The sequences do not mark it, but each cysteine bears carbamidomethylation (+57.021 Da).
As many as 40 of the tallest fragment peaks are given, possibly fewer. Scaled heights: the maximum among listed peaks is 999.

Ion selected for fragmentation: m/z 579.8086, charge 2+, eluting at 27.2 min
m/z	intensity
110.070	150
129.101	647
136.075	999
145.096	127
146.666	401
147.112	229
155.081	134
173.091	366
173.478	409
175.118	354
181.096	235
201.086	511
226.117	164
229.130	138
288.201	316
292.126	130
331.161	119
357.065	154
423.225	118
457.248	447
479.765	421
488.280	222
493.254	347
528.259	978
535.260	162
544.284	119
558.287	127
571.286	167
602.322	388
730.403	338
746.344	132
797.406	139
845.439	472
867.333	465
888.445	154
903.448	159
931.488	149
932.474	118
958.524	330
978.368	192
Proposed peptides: {"AELDKNAELR": 0.99}
Formula: C48H83N15O18 | Share of listed intensity explained: 32% | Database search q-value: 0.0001 | Residues whose order the peaks leave open: D4-K5, A7-E8
Interpreted peaks:
110.070	150	?
129.101	647	?
136.075	999	?
145.096	127	?
146.666	401	?
147.112	229	?
155.081	134	?
173.091	366	a2
173.478	409	?
175.118	354	y1
181.096	235	?
201.086	511	b2
226.117	164	?
229.130	138	?
288.201	316	y2
292.126	130	?
331.161	119	?
357.065	154	?
423.225	118	y7++
457.248	447	?
479.765	421	y8++
488.280	222	y4
493.254	347	?
528.259	978	?
535.260	162	?
544.284	119	y9++
558.287	127	?
571.286	167	p-NH3++
602.322	388	y5
730.403	338	?
746.344	132	?
797.406	139	?
845.439	472	y7
867.333	465	?
888.445	154	?
903.448	159	?
931.488	149	?
932.474	118	?
958.524	330	y8
978.368	192	?

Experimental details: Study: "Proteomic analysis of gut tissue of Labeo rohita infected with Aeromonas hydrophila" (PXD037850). The material is from Labeo rohita. Experimental condition: material: intestine tissue; treatment: vehicle (PBS injection); time: 48 hours post infection. The digestion used trypsin. Spectra from Orbitrap Fusion, fragmentation method HCD.